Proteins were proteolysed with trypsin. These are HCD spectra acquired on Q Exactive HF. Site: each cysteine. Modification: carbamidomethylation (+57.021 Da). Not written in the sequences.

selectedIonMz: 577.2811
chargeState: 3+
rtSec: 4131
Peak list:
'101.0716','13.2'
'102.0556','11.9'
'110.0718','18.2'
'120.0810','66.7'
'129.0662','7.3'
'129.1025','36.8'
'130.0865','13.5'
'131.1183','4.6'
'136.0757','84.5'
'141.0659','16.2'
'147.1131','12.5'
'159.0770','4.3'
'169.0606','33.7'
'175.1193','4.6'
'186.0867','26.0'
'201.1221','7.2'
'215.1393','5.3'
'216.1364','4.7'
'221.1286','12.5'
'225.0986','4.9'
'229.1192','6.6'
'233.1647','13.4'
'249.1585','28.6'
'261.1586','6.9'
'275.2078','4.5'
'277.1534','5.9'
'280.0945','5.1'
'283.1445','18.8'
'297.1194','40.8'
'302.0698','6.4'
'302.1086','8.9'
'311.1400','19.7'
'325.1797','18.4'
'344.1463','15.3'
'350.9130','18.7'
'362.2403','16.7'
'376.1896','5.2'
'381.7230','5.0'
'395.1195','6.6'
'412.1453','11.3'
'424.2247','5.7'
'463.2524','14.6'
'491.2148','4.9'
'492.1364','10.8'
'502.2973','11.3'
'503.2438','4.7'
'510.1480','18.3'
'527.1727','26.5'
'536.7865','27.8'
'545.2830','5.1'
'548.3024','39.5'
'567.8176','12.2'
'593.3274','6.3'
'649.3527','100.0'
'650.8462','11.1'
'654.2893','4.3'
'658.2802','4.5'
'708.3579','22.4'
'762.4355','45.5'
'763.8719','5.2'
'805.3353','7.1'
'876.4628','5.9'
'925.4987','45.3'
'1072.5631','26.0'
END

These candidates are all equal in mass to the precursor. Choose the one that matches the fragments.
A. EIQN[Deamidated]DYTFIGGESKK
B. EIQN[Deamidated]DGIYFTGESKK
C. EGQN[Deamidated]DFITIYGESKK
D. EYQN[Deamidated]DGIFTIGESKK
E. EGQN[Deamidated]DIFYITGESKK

Answer: E (EGQN[Deamidated]DIFYITGESKK). b and y ion matches: 4 for A, 9 for B, 10 for C, 6 for D and 16 for E.

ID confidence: 0.99
Labelled peaks: 649.3527 (y6); 136.0757 (immonium Y); 120.0810 (immonium F); 762.4355 (y7); 925.4987 (y8); 297.1194 (b3-18); 548.3024 (y5); 129.1025 (y1-18); 169.0606 (b2-18); 249.1585 (YI-28 internal); 536.7865 (y9^2+); 527.1727 (b5-18); 186.0867 (GQ internal); 1072.5631 (y9); 708.3579 (y12^2+); 311.1400 (FY internal); 283.1445 (FY-28 internal); 325.1797 (y6^2+); 362.2403 (y3); 344.1463 (N[Deamidated]DI internal); 463.2524 (y8^2+); 130.0865 (y1-17); 233.1647 (IF-28 internal); 101.0716 (immonium Q); 147.1131 (y1); 102.0556 (a1); 412.1453 (b4-18); 650.8462 (y11^2+); 201.1221 (DI-28 internal); 805.3353 (b7); 261.1586 (IF internal); 229.1192 (DI internal); 593.3274 (y10^2+); 277.1534 (YI internal); 424.2247 (IFY internal); 215.1393 (IT internal); 376.1896 (DIF internal); 763.8719 (y13-17^2+); 381.7230 (y7^2+); 491.2148 (N[Deamidated]DIF internal); 216.1364 (SK internal); 275.2078 (y2); 159.0770 (a2)